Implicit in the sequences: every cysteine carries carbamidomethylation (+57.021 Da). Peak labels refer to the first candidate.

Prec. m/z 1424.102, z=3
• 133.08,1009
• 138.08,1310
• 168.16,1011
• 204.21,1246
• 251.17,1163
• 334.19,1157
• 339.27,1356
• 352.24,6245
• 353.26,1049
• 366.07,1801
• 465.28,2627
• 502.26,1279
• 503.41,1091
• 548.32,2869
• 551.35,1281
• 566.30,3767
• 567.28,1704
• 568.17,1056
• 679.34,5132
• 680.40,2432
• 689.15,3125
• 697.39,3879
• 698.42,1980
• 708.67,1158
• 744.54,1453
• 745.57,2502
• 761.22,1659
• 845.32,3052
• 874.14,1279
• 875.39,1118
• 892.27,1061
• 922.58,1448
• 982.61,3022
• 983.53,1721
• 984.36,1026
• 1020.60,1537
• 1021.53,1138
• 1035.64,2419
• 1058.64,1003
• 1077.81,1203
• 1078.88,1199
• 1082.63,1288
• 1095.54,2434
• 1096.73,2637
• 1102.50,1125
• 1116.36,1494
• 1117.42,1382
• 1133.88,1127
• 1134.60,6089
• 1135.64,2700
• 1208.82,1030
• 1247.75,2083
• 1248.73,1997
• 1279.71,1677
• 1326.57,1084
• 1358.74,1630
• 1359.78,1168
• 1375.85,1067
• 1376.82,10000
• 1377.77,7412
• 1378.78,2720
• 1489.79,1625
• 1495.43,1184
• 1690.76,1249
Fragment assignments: y2++ (138.08); y4 (502.26); y6 (744.54); y8 (982.61); y9 (1095.54); y10 (1208.82); y11 (1279.71); y12 (1376.82); y12++ (689.15); y13 (1489.79); y13++ (745.57); y19++ (1058.64); y20++ (1116.36); b3 (352.24); b4 (465.28); b5 (566.30); b6 (697.39); b8 (922.58); b9 (1035.64); b11 (1247.75); b19++ (1077.81); b3-H2O (334.19); b6-H2O (679.34); b5-H2O or y9++ (548.32); y7 or y15++ (845.32); b24++ or b36-H2O+++ (1326.57); b12-NH3 or y12-H2O (1358.74); y24++ or b12 (1375.85); b3 13C (353.26); b5 13C (567.28); b6-H2O 13C (680.40); b6 13C (698.42); y8 13C (983.53); b11 13C (1248.73); y12 13C (1377.77)
Interpretation: TIHLTMPQLVLQGSYDLQDLLAQ(+0.98)AELPAILHTELNLQK selected as M+1 (0.80); else TIHLTMPQLVLQ(+0.98)GSYDLQDLLAQAELPAILHTELNLQK selected as M+1 (0.10)
Protein match: Angiotensinogen (AGT, P01019) | Organism: Homo sapiens

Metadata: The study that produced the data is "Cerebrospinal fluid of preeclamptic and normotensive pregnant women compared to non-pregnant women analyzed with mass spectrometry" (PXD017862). Sampled organism(s): Homo sapiens. The study asks whether pregnancy-related proteins in cerebrospinal fluid are associated with preeclampsia. CSF collected at spinal anesthesia from preeclamptic women, normotensive pregnant women and non-pregnant women was compared by label-free proteomics. Conditions of this sample: material: cerebrospinal fluid. Protease: trypsin. These are HCD spectra acquired on Orbitrap Fusion Lumos. Fragment tolerance: 0.5 m/z.